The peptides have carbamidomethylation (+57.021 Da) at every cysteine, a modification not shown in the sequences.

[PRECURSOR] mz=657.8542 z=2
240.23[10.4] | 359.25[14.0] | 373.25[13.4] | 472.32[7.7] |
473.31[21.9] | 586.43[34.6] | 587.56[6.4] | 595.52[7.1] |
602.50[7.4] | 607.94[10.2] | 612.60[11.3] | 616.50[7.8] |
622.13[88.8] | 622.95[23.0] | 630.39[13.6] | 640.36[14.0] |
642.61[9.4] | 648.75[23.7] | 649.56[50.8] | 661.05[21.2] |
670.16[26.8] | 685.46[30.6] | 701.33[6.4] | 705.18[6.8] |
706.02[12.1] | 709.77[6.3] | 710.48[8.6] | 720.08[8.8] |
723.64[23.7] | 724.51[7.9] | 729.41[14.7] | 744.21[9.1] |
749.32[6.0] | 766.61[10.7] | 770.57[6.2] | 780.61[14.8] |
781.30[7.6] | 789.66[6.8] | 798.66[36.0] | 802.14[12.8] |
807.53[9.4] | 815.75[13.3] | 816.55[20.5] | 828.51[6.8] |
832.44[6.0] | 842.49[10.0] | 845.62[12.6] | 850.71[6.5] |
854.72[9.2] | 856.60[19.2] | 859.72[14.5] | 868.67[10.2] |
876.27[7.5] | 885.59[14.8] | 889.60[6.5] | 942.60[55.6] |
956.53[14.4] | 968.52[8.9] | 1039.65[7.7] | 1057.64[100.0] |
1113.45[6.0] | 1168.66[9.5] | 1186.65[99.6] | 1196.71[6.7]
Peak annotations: 1057.64 -> y10; 1186.65 -> y11; 942.60 -> y9; 798.66 -> y7; 586.43 -> y5; 685.46 -> y6; 648.75 -> p-H2O++; 473.31 -> y4; 885.59 -> y8; 729.41 -> b7; 956.53 -> b9; 359.25 -> y3; 630.39 -> b6; 373.25 -> b3; 240.23 -> b2-H2O; 842.49 -> b8; 1168.66 -> y11-H2O; 1039.65 -> y10-H2O; 587.56 -> y5 isotope
Top candidate: KEDGSLVLNPSR
Confidence: almost certain, 99%
Chemical formula: C55H95N17O20
Calculated mass: 1313.6939 Da
Precursor neutral mass: 1313.694 Da

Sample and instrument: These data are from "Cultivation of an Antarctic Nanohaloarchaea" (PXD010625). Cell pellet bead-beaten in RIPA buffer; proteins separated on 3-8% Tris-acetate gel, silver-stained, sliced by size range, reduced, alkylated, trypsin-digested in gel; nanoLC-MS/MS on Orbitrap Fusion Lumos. Sample details: run type: fraction series; organism: Candidatus Nanohaloarchaeum antarcticus with Halorubrum lacusprofundi (enrichment co-culture); material: cells (whole cell protein extract); extract: SDS-PAGE gel slice, in-gel trypsin digest; fraction: gel slice 52-95 kDa. Digestion was done with trypsin. Measurements were performed with Orbitrap Fusion Lumos as the instrument. Fragments were measured at unit resolution, so match them within 0.5 m/z.